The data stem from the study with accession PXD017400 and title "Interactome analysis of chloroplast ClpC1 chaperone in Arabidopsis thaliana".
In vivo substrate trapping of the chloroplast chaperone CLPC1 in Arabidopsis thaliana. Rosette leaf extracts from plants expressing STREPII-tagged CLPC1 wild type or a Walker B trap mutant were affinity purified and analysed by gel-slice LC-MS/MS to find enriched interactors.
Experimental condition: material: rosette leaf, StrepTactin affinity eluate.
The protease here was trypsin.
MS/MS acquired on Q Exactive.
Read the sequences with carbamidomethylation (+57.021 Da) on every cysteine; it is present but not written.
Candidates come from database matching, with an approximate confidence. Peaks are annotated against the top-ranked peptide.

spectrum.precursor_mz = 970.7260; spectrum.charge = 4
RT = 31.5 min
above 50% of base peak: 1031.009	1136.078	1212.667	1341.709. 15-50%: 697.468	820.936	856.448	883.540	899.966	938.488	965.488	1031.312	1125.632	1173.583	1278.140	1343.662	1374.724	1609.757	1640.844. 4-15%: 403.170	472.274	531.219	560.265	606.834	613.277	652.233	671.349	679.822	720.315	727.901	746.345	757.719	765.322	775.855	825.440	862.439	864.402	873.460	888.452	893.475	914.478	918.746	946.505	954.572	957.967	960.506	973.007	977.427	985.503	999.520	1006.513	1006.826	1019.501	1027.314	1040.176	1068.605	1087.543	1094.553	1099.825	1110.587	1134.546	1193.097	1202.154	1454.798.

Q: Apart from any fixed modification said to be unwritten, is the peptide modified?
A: The answer is no.

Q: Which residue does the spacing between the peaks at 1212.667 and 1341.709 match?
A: Here the gap is 129.042, a match for glutamate (E) with its residue mass of 129.043.

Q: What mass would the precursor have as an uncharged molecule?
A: It comes to 3878.875 Da, via (m/z − 1.00728) × 4.

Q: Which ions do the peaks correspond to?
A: 531.219 (internal-QCEL), 606.834 (y12++), 652.233 (b5), 671.349 (y13++), 697.468 (y6), 727.901 (y14++), 757.719 (y22+++), 765.322 (b6), 820.936 (y16++), 856.448 (y17++), 864.402 (b7), 883.540 (y8), 899.966 (y18++), 954.572 (y9), 965.488 (y19++), 977.427 (b8-H2O), 1031.009 (y20++), 1068.605 (y10), 1087.543 (y21++), 1125.632 (y11), 1136.078 (y22++), 1193.097 (y23++), 1212.667 (y12), 1278.140 (y25++), 1341.709 (y13), 1343.662 (y26++), 1454.798 (y14), 1609.757 (b14), 1640.844 (y16)

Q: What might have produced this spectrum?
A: SFQCELVMAKMGINPIMMSAGELESGNAGEPAKLIR
Confidence in the match: near certain, 99%
Lower-ranked matches: none

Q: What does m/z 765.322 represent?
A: The annotation at m/z 765.322 is b6, which stands for the first 6 residues (SFQCEL), charge 1+.

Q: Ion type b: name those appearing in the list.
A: b5, b6, b7 and b14.

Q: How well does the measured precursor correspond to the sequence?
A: The theoretical m/z is 970.7288, which gives an error of -2.9 ppm.